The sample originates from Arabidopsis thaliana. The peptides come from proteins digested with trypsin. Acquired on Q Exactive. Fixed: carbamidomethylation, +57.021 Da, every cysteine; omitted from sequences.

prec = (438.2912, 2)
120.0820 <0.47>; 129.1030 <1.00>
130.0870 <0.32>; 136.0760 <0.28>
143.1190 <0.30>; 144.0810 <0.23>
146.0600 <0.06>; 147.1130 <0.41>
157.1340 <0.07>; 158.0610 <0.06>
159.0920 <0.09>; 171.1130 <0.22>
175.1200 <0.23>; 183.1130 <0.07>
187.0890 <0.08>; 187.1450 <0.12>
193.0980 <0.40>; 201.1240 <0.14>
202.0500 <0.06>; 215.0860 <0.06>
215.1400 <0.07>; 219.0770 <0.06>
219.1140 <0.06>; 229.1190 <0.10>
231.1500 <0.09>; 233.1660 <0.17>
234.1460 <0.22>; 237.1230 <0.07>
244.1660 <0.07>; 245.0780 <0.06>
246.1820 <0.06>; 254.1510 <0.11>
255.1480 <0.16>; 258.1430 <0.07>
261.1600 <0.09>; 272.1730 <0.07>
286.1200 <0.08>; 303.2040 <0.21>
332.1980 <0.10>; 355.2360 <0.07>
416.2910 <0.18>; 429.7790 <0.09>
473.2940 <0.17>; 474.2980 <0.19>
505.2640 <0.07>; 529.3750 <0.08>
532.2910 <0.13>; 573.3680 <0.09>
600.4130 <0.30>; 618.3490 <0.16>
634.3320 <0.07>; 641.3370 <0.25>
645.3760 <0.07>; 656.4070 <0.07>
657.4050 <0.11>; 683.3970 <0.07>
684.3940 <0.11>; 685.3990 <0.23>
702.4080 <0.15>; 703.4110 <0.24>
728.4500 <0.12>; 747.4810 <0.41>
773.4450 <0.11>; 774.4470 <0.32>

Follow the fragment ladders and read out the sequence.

The precursor, m/z 438.2912 with charge state 2+, has neutral mass 874.568 Da.

y series, C-terminal residue first, counted from water plus a proton (19.018):
y1 147.1130: +128.0952 = K
y2 246.1820: +99.0690 = V
y3 303.2040: +57.0220 = G
y4 416.2910: +113.0870 = L/I
y5 529.3750: +113.0840 = L/I
y6 600.4130: +71.0380 = A
y7 747.4810: +147.0680 = F
From the final y ion to the full peptide (MH+): 128.09 = K

Answer: the peptide is KFAIIGVK, with calculated mass 874.564 Da. The steps do not tell L from I, so the letters chosen there are not shown by the ladders.

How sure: 99%
Identified fragments:
mz,ion
129.1030,y1-H2O
120.0820,immonium F
747.4810,y7
147.1130,y1
130.0870,y1-NH3
600.4130,y6
303.2040,y3
416.2910,y4
332.1980,internal FAI
573.3680,b5
429.7790,precursor-NH3²⁺
529.3750,y5
355.2360,internal AIIG
246.1820,y2